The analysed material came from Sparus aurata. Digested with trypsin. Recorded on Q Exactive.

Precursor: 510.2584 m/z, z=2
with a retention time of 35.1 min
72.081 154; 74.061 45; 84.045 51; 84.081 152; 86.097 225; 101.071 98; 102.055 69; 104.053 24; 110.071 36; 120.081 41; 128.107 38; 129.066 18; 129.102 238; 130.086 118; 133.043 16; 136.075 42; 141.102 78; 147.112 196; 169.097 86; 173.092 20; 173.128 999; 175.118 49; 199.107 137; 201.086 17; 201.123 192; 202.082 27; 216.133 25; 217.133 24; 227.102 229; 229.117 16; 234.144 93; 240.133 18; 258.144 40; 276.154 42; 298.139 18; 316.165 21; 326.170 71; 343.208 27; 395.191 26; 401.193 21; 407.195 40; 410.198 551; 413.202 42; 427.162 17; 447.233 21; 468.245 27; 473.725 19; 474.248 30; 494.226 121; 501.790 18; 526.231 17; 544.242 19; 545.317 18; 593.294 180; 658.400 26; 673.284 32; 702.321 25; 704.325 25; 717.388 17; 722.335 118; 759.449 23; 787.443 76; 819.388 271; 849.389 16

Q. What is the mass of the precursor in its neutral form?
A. Subtract 1.00728 from the m/z and multiply the result by 2: 1018.502 Da.

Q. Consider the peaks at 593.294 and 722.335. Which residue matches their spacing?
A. The spacing comes out at 129.041. That corresponds to glutamate (E), residue mass 129.043.

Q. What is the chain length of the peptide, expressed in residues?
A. Residue count: 9.

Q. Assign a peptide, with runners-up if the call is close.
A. TVPEVSMEK
Chance of being right: 0.99

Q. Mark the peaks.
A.
| m/z | ion |
|---|---|
| 173.128 | a2 |
| 410.198 | y7^2+ |
| 819.388 | y7 |
| 129.102 | y1-18 |
| 227.102 | int(PE) |
| 147.112 | y1 |
| 201.123 | b2 |
| 593.294 | y5 |
| 72.081 | imm. V |
| 84.081 | imm. K-17 |
| 199.107 | int(PE-28) |
| 494.226 | y4 |
| 722.335 | y6 |
| 130.086 | y1-17 |
| 326.170 | int(VPE) |
| 102.055 | imm. E |
| 84.045 | imm. E-18 |
| 74.061 | a1 |
| 276.154 | y2 |
| 413.202 | int(PEVS) |
| 258.144 | y2-18 |
| 407.195 | y3 |
| 673.284 | int(PEVSME) |
| 704.325 | y6-18 |
| 104.053 | imm. M |
| 401.193 | y7-18^2+ |
| 544.242 | int(PEVSM) |
| 229.117 | int(EV) |

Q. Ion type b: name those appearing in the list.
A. b2.

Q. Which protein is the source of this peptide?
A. Desmoplakin b (LOC115591463, A0A671W225), residues 2462 to 2470.

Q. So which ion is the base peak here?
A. mz=173.128; ion=a2; description=the first 2 residues (TV), charge 1+, minus CO